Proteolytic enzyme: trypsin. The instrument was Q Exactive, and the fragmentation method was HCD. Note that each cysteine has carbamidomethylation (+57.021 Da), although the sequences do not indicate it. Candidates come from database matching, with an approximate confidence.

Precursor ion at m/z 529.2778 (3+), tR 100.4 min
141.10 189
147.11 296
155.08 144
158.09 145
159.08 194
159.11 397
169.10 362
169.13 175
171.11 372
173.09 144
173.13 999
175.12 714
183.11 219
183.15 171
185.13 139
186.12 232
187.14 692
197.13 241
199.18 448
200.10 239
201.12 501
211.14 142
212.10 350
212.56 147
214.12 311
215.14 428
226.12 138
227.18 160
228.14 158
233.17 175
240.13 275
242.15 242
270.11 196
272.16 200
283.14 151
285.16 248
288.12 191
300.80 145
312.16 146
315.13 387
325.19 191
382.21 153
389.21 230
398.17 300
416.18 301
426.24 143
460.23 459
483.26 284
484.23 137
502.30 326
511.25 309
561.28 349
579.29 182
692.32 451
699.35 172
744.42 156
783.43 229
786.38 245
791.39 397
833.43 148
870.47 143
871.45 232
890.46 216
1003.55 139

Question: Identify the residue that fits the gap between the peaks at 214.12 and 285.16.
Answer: The spacing of 71.04 matches alanine (A), whose residue mass is 71.04.

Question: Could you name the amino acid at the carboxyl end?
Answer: It is arginine (R).

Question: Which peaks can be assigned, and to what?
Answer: 175.12 y1, 460.23 y4, 692.32 y6, 791.39 y7, 561.28 y5, 214.12 b2, 285.16 b3, 186.12 a2, 890.46 y8, 382.21 internal AVNP, 158.09 y1-NH3

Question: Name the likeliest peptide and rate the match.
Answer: VNAVNPTVVMTPMGR (99%)

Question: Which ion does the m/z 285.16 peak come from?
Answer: The m/z 285.16 peak is b3, meaning the first 3 residues (VNA), charge 1+.